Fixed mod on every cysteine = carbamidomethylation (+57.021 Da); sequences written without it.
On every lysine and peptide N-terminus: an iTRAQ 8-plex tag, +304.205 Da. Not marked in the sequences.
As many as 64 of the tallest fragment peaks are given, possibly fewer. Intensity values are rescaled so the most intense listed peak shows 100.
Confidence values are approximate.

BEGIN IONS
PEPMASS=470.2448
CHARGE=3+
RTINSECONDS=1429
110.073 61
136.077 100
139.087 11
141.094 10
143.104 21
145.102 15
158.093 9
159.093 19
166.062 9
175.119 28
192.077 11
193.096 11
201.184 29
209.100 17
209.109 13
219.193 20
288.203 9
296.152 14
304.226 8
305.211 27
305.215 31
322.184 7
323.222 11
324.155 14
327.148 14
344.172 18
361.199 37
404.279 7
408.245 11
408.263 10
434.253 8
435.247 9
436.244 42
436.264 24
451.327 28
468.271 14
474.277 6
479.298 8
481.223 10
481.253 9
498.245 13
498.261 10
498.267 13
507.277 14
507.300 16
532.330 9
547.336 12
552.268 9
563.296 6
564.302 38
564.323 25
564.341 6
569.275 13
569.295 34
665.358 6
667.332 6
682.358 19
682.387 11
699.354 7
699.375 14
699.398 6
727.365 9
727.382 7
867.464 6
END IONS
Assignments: Imm-H = 110.073; Imm-Y = 136.077; y1-NH3 = 158.093; Imm-W = 159.093; y1 = 175.119; intact tag = 305.215; y2-NH3 = 344.172; y2 = 361.199; a1 = 408.263; a2 = 479.298; y3-NH3 = 481.223; y3 = 498.261; b2 = 507.300; y4-NH3 = 552.268; b3 = 564.302; y4 = 569.295; y5-NH3 = 665.358; y5 = 682.387; b4 = 727.382
Possible identities: {"MAGYLAHWR": "99%"}
Modified residues: only the fixed ones | Formula: C58[13C]7H97N18[15N]O14S | Precursor error: -18.6 ppm | Bond coverage: 7 of 8 | Neutral mass: 1407.713 Da | Residues the ladder does not order: M1-A2

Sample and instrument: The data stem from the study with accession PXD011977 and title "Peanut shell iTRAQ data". The sample material stems from Arachis hypogaea. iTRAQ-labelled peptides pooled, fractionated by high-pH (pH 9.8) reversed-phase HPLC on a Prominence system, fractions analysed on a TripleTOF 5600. Sample conditions: run type: fraction series; material: shell; extract: high-pH reversed-phase peptide fraction; itraq channels: mixed treatment conditions. Enzyme: trypsin. Analysis was carried out on TripleTOF 5600.